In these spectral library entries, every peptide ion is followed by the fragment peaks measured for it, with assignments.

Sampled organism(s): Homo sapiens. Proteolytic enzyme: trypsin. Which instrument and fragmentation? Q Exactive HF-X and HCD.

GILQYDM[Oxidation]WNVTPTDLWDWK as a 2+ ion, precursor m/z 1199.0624
1985.866(7) y15;
1823.795(10);
1779.693(9);
1561.744(15);
1560.712(13);
1375.644(17);
1374.661(19) y11;
1357.637(7) y11-NH3;
1260.608(17) y10;
1249.606(10);
1236.581(7) b10;
1178.570(12);
1161.553(63) y9;
1143.533(9) y9-H2O;
1117.570(9);
1093.505(10);
1066.500(8);
1060.509(100) y8;
1042.496(8) y8-H2O;
1031.514(35);
1029.512(10);
1023.455(7) b8;
862.399(10) y6;
829.370(14);
825.327(7);
748.376(7);
747.383(23) y5;
728.325(23) int PTDLWD;
634.298(32) y4;
537.160(7);
448.219(32) y3;
333.191(45) y2;
301.222(9);
284.197(35) b3;
276.133(7);
256.127(7);
242.149(39) int LQ;
183.149(7);
175.118(10);
171.112(19) b2
Confidence in the match: 99%

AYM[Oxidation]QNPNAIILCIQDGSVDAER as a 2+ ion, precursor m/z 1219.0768
1814.895(72);
1813.915(100) y17;
1788.879(39);
1700.765(58);
1603.772(18);
1532.770(20);
1531.743(36);
1419.677(38);
1418.695(80) y13;
1306.594(44);
1305.611(71) y12;
1193.512(25);
1192.524(61) y11;
1089.509(18) y10;
1035.556(19);
977.440(16);
976.421(29) y9;
965.446(50);
908.468(22);
906.368(20) b8;
889.349(19) b8-NH3;
733.339(53) y7;
719.288(16);
709.384(20);
624.237(33) b5;
607.215(23) b5-NH3;
510.199(17) b4;
499.248(21);
447.166(32);
390.142(23) int M[Oxidation]QN;
382.141(21) b3;
375.197(36) y3;
297.154(29);
276.099(31) int M[Oxidation]Q;
268.166(20);
226.118(44);
211.144(18);
202.081(19);
183.148(48);
175.119(29) y1
Confidence in the match: 99%